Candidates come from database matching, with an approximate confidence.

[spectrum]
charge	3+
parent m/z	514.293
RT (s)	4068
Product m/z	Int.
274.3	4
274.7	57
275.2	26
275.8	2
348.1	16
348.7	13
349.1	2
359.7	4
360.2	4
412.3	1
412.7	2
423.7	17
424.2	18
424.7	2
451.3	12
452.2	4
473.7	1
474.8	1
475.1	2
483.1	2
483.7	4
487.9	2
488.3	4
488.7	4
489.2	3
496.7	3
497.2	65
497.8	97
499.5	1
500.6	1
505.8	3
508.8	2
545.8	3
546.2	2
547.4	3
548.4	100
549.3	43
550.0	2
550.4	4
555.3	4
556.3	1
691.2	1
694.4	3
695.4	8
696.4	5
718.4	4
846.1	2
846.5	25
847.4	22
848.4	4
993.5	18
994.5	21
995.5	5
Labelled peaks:
- y2^2+, 274.7
- y3^2+, 348.1
- b4^2+, 424.2
- y1, 451.3
- y1 isotope, 452.2
- b5-18^2+, 488.3
- b5^2+, 497.2
- b6^2+, 545.8
- y2, 548.4
- y2 isotope, 549.3
- b2, 555.3
- b2 isotope, 556.3
- y3, 695.4
- b3, 718.4
- b4, 846.5
- b5, 993.5
Call: [TMTpro]-SYYQFPK[TMTpro]
How sure: confident
Mods: a TMTpro tag on the N-terminus and a TMTpro tag on K7
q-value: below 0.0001
Protein: UPF0182 protein KY5_5326 (KY5_5326, A0A291QFT9)
Location: 402-408

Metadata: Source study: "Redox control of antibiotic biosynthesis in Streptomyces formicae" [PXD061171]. Organism: Streptomyces formicae. The sample: material: whole-cell biomass; medium: SFM agar; time: 5 days growth. Protease: trypsin. Fragmentation was carried out by CID, with Orbitrap Eclipse as the instrument. The fragment scans are low resolution (about ±0.5 m/z).